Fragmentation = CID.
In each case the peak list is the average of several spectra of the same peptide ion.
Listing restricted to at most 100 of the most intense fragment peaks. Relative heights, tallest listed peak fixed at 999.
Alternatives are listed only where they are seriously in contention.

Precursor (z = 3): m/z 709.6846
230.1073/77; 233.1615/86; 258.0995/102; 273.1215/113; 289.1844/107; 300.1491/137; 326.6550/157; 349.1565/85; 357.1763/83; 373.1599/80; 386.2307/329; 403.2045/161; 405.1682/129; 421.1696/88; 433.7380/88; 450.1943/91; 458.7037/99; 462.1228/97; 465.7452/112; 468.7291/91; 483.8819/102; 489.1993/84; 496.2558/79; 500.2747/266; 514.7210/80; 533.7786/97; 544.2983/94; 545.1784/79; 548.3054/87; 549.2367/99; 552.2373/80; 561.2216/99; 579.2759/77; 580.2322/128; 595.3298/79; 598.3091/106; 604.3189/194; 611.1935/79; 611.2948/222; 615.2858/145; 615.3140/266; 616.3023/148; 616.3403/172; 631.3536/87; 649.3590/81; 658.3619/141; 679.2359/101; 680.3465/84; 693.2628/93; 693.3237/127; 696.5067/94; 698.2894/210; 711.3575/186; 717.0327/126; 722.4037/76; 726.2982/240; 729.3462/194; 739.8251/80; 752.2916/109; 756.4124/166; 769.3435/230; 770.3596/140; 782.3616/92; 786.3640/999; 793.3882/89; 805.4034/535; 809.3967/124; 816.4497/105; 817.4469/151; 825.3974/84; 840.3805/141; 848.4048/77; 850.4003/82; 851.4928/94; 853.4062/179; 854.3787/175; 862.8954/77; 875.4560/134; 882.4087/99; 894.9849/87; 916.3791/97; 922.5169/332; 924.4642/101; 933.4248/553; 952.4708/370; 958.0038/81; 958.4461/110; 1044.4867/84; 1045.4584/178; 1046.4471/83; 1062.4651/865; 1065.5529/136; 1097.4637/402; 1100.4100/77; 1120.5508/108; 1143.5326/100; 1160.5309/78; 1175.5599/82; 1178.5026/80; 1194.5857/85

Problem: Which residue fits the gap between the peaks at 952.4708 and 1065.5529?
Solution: Gap: 113.0821 | Match: leucine or isoleucine (L/I) | Residue mass: 113.0841

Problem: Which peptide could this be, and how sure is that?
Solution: LLSAYQEFIEFGNDGGPAAK
ID confidence: secure, 99%

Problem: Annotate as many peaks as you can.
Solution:
- 289.18: y3
- 386.23: y4
- 405.17: QEF internal
- 421.17: YQE internal
- 450.19: SAYQ internal
- 458.70: y10-NH3++
- 500.27: y6
- 548.31: b5
- 579.28: y12-H2O++
- 615.31: y7
- 658.36: b6-H2O
- 729.35: y8
- 769.34: y9-NH3
- 770.36: y9-NH3 iso1
- 786.36: y9
- 805.40: b7
- 862.90: y16-H2O++
- 924.46: a8
- 933.42: y10
- 952.47: b8
- 1044.49: y11-H2O
- 1045.46: y11-NH3
- 1046.45: y11-NH3 iso1
- 1062.47: y11
- 1065.55: b9
- 1175.56: y12
- 1194.59: b10

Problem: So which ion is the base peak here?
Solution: m/z 786.3640 is assigned as y9, that is, the last 9 residues (GNDGGPAAK), charge 1+.